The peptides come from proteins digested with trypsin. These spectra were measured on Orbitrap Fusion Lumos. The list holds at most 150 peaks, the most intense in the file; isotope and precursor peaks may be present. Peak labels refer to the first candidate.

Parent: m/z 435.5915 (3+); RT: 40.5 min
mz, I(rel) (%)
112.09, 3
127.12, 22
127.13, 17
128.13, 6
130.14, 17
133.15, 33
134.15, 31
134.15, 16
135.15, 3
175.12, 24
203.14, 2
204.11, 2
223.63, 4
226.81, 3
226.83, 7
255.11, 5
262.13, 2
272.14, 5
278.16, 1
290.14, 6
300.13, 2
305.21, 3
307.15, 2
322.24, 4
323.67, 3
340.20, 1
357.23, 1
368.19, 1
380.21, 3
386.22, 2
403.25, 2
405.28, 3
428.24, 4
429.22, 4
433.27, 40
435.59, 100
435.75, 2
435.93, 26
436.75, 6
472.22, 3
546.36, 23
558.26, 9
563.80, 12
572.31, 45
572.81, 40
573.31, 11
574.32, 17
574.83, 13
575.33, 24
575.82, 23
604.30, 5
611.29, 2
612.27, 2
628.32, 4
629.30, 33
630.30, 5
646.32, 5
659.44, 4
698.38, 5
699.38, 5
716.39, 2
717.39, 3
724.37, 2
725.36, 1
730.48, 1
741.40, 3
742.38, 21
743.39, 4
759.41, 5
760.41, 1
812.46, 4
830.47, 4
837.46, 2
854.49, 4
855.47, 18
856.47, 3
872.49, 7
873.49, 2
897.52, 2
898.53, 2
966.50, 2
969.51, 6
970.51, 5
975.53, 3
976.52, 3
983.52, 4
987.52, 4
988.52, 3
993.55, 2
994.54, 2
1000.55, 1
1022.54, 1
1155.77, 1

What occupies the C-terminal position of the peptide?
Arginine (R)

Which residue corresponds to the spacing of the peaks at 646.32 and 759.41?
The peaks are 113.09 apart, matching leucine or isoleucine (L/I) with residue mass 113.08.

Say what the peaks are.
175.12 (y1); 290.14 (y2); 223.63 (y3++); 646.32 (y5); 323.67 (y5++); 759.41 (y6); 380.21 (y6++); 872.49 (y7); 433.27 (b1); 546.36 (b2); 659.44 (b3); 730.48 (b4); 272.14 (y2-H2O); 428.24 (y3-H2O); 429.22 (y3-NH3); 558.26 (y4-NH3); 628.32 (y5-H2O); 629.30 (y5-NH3); 741.40 (y6-H2O); 742.38 (y6-NH3); 854.49 (y7-H2O); 855.47 (y7-NH3); 405.28 (a1); 435.59 (precursor+++); 472.22 (int. AERD); 112.09 (imm. R-NH3); 305.21 (tag ion); 127.12 (tag reporter); 127.13 (tag reporter); 128.13 (tag reporter); 130.14 (tag reporter); 133.15 (tag reporter); 134.15 (tag reporter); 134.15 (tag reporter); 135.15 (tag reporter); 435.93 (precursor+++ isotope); 630.30 (y5-NH3 isotope); 743.39 (y6-NH3 isotope); 760.41 (y6 isotope); 856.47 (y7-NH3 isotope); 873.49 (y7 isotope)

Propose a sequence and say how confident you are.
(+304.21)-QLLAERDR, probability 0.99

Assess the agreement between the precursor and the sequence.
By calculation the m/z is 435.5917, which means an error of -0.5 ppm.

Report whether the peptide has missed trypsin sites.
1, C-terminal to R6.

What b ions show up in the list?
b1, b2, b3 and b4.